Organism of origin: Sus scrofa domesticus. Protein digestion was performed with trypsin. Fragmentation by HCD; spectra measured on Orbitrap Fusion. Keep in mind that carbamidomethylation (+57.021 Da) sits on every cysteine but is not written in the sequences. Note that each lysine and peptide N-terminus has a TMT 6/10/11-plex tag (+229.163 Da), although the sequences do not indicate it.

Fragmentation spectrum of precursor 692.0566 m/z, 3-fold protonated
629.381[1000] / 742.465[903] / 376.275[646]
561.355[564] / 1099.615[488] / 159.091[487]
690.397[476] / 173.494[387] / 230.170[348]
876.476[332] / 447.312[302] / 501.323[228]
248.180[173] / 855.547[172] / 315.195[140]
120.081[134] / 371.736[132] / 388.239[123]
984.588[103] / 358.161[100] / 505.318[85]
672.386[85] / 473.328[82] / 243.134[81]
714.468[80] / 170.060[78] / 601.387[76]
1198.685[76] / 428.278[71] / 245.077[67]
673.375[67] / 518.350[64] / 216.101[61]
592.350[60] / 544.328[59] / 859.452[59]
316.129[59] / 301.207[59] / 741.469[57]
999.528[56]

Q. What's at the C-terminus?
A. That is lysine (K).

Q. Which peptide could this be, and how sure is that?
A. ASLQLLEDVWENAK
Certainty: near certain

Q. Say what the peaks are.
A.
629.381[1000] b_4 / 742.465[903] b_5 / 376.275[646] y_1
561.355[564] y_3 / 1099.615[488] b_8 / 159.091[487] W immonium
690.397[476] y_4 / 173.494[387] unknown / 230.170[348] intact tag
876.476[332] y_5 / 447.312[302] y_2 / 501.323[228] b_3
248.180[173] unknown / 855.547[172] b_6 / 315.195[140] unknown
120.081[134] unknown / 371.736[132] unknown / 388.239[123] b_2
984.588[103] b_7 / 358.161[100] int LED / 505.318[85] unknown
672.386[85] y_4-H2O / 473.328[82] a_3 / 243.134[81] int LE
714.468[80] a_5 / 170.060[78] unknown / 601.387[76] a_4
1198.685[76] b_9 / 428.278[71] unknown / 245.077[67] int ED
673.375[67] y_4-NH3 / 518.350[64] unknown / 216.101[61] unknown
592.350[60] unknown / 544.328[59] y_3-NH3 / 859.452[59] y_5-NH3
316.129[59] int WE / 301.207[59] b_1 / 741.469[57] unknown
999.528[56] unknown

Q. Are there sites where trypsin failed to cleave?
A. None.

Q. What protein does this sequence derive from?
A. NAD(P)(+)--arginine ADP-ribosyltransferase (ART3, A0A4X1SYL8), residues 61 to 74.

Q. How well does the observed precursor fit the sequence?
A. Since the calculated m/z is 692.0577, the error works out to -1.6 ppm.